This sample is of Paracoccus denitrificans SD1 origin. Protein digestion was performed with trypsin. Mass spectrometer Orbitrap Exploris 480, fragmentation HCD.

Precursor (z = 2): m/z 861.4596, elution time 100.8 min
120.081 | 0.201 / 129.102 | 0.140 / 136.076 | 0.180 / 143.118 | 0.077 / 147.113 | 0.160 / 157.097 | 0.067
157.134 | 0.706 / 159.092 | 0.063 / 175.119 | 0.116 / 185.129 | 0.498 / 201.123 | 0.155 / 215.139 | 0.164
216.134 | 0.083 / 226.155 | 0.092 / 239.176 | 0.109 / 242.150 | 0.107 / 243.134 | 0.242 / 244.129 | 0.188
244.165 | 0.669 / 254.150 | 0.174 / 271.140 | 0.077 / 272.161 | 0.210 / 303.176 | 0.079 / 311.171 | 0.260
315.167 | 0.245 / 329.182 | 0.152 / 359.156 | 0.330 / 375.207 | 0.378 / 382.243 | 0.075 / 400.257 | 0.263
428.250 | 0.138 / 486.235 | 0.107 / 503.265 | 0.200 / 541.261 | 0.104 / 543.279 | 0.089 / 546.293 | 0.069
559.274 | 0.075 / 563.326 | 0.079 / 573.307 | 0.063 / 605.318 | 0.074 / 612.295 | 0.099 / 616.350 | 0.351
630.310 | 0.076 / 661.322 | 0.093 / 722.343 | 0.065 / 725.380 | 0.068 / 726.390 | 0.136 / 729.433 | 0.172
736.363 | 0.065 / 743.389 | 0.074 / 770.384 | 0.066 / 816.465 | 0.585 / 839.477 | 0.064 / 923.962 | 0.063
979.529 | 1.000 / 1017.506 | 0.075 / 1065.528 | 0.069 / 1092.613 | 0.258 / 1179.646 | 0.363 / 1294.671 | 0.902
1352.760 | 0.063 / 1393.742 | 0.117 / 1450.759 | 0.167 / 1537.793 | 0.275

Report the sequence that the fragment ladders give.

The precursor at m/z 861.4596, charge 2+, has a neutral mass of 1720.905 Da.

The y ladder begins at 19.018 (water plus a proton) and is read from the C-terminus:
y1 147.113: +128.095 = K
y2 244.165: +97.052 = P
y3 375.207: +131.042 = M
y4 503.265: +128.058 = Q
y5 616.350: +113.085 = L/I
y6 729.433: +113.083 = L/I
y7 816.465: +87.032 = S
y8 979.529: +163.064 = Y
y9 1092.613: +113.084 = L/I
y10 1179.646: +87.033 = S
y11 1294.671: +115.025 = D
y12 1393.742: +99.071 = V
y13 1450.759: +57.017 = G
y14 1537.793: +87.034 = S
MH+ minus the last y ion: 184.12 = a gap, perhaps A + L/I

b series, read from the N-terminus, beginning at a proton (1.007):
b2 185.129: +184.122 = a gap, perhaps A + L/I
b3 272.161: +87.032 = S
b4 329.182: +57.021 = G
b5 428.250: +99.068 = V
b6 543.279: +115.029 = D
b7 630.310: +87.031 = S
b8 743.389: +113.079 = L/I

The steps fix {184.122}SGVDSLYSLLQMPK, where a mass stands for residues that they leave open. L stands for leucine or isoleucine, which have the same mass.

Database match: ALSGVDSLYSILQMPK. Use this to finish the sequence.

The gap of 184.122 is AL, calculated 184.121.
Peptide mass: 1720.907 Da (calculated).

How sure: very high
Assignments:
  129.10 y1-H2O
  136.08 imm. Y
  147.11 y1
  157.10 internal-GV
  157.13 a2
  185.13 b2
  201.12 internal-LS
  226.16 y2-H2O
  242.15 internal-LQ
  244.13 internal-SGV
  244.17 y2
  254.15 b3-H2O
  272.16 b3
  311.17 b4-H2O
  329.18 b4
  359.16 internal-SGVD
  375.21 y3
  400.26 a5
  428.25 b5
  486.24 y4-NH3
  503.27 y4
  543.28 b6
  612.30 b7-H2O
  616.35 y5
  630.31 b7
  725.38 b8-H2O
  729.43 y6
  743.39 b8
  816.47 y7
  979.53 y8
  1092.61 y9
  1179.65 y10
  1294.67 y11
  1393.74 y12
  1450.76 y13
  1537.79 y14